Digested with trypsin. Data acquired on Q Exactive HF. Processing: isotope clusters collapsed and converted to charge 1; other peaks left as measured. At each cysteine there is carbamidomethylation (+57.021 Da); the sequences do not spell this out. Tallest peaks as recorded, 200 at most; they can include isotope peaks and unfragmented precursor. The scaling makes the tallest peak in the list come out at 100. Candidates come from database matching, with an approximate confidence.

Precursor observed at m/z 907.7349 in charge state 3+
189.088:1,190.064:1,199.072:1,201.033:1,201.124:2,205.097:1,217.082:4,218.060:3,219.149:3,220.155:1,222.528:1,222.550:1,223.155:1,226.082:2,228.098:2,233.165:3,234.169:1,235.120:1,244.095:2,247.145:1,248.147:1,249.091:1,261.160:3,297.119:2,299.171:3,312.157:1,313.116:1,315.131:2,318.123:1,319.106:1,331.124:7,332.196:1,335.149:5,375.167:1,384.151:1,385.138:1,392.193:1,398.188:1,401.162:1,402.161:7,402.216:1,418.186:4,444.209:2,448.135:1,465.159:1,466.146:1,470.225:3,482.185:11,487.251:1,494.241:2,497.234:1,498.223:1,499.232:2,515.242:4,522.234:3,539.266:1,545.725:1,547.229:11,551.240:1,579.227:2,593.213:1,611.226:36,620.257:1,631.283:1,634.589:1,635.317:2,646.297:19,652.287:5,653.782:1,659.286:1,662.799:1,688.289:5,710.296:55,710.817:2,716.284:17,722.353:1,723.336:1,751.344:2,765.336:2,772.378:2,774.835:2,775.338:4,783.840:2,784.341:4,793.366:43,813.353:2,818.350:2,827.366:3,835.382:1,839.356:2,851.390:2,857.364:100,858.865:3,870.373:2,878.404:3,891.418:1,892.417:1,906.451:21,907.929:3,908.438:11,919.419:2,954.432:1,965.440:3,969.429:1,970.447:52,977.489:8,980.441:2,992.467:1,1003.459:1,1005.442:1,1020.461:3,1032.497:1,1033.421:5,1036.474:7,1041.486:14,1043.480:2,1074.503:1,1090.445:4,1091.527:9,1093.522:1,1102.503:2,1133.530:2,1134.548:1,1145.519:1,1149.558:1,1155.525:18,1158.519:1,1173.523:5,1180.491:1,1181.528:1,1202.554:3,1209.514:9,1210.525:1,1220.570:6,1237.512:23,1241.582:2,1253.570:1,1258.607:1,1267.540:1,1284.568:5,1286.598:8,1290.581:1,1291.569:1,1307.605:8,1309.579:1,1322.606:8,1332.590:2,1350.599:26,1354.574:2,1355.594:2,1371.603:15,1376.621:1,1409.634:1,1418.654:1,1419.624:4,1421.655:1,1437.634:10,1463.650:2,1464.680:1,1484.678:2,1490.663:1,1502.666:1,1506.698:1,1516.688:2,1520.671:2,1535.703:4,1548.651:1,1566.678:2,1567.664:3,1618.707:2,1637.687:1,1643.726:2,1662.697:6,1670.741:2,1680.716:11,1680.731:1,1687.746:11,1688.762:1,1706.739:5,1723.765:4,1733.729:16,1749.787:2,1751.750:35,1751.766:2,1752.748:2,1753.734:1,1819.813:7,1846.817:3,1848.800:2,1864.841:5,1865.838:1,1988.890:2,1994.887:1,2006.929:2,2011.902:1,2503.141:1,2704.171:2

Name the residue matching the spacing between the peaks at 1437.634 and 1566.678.
The gap equals 129.044 and corresponds to glutamate (E), which has a residue mass of 129.043.

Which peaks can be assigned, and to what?
335.149,y2 +CR
482.185,y3 +M[Oxidation]
611.226,y4 +E
710.296,y5 +V
857.364,y6 +F
970.447,y7 +L
1041.486,y8 +A
1155.525,y9 +N
1284.568,y10 +E
1371.603,y11 +S
1484.678,y12 +L
1003.459,y17++
835.382,y21+++
1332.590,y22++ +C
218.060,b2 +GC
319.106,b3 +T
466.146,b4 +M[Oxidation]
579.227,b5 +L
716.284,b6 +H
1033.421,b9 +PGY
1090.445,b10 +G
545.725,b10++
1237.512,b11 +F
1350.599,b12 +L
1437.634,b13 +S
1566.678,b14 +E
783.840,b14++
1680.716,b15 +N
1751.750,b16 +A
1864.841,b17 +L
2011.902,b18 +F
318.123,y2-NH3
418.186,y3-CH4SO
465.159,y3-NH3
547.229,y4-CH4SO
593.213,y4-H2O
646.297,y5-CH4SO
793.366,y6-CH4SO
839.356,y6-H2O
906.451,y7-CH4SO
977.489,y8-CH4SO
1091.527,y9-CH4SO
1220.570,y10-CH4SO
1267.540,y10-NH3
1307.605,y11-CH4SO
1354.574,y11-NH3
1988.890,y17-NH3
448.135,b4-H2O
652.287,b6-CH4SO
969.429,b9-CH4SO
1173.523,b11-CH4SO
1286.598,b12-CH4SO
1419.624,b13-H2O
1502.666,b14-CH4SO
1548.651,b14-H2O
774.835,b14-H2O++
1662.697,b15-H2O
1687.746,b16-CH4SO
1733.729,b16-H2O
1846.817,b17-H2O
1994.887,b18-NH3
190.064,a2
688.289,a6
1209.514,a11
1322.606,a12
1409.634,a13
1723.765,a16
189.088,int. SE-CO
199.072,int. SE-H2O
201.124,int. LS
205.097,int. GF
217.082,int. SE
219.149,int. FV-CO
226.082,int. EN-H2O
233.165,int. FL-CO
235.120,int. HP
244.095,int. EN
247.145,int. FV
249.091,int. TM[Oxidation]
261.160,int. FL
297.119,int. ENA-H2O
299.171,int. NAL
313.116,int. SEN-H2O
315.131,int. ENA
331.124,int. SEN
332.196,int. ALF
375.167,int. PGYG
398.188,int. M[Oxidation]LH
402.161,int. SENA
444.209,int. LSEN
499.232,int. TM[Oxidation]LH
522.234,int. PGYGF
635.317,int. PGYGFL
220.155,int. FV-CO M+1
234.169,int. FL-CO M+1
248.147,int. FV M+1
784.341,b14++ M+1
1210.525,a11 M+1
1688.762,b16-CH4SO M+1
1752.748,b16 M+1
1865.838,b17 M+1

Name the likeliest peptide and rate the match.
GCTM[Oxidation]LHPGYGFLSENALFVEM[Oxidation]CR - 99%